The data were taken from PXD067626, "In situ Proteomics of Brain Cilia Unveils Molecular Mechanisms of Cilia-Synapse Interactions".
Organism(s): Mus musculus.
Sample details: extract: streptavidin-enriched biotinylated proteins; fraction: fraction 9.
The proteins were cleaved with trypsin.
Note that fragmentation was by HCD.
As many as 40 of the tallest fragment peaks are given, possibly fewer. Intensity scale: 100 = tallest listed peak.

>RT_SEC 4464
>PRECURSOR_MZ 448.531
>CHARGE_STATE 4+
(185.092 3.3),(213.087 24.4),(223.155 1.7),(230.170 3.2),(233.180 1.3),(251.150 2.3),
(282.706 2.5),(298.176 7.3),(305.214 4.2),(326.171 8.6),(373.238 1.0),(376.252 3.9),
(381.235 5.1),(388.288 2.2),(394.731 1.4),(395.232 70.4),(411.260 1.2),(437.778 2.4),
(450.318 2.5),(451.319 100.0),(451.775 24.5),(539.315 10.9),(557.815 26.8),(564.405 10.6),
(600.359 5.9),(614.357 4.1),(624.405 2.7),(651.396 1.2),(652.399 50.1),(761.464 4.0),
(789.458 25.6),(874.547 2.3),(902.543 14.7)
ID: (tmtpro)-AYLHIPDIIK(tmtpro)
Match probability: 99%
Runners-up: n/a
Formula: C73[13C]14H141N15[15N]4O20
Calculated mass: 1790.0951 Da
Bonds covered: 8 of 9
Observed mass: 1790.095 Da
Specificity: one end was not made by the enzyme
Residues the ladder does not order: P6-D7
Peak identities: 185.09 -> internal PD-CO, 213.09 -> internal PD, 223.16 -> internal LH-CO, 251.15 -> internal LH, 282.71 -> y2^2, 305.21 -> cleaved tag, 326.17 -> internal IPD, 376.25 -> b1, 395.23 -> b4^2, 451.32 -> y1, 451.78 -> b5^2, 539.32 -> b2, 557.82 -> b7^2, 564.41 -> y2, 614.36 -> b8^2, 624.41 -> a3, 652.40 -> b3, 761.46 -> a4, 789.46 -> b4, 874.55 -> a5, 902.54 -> b5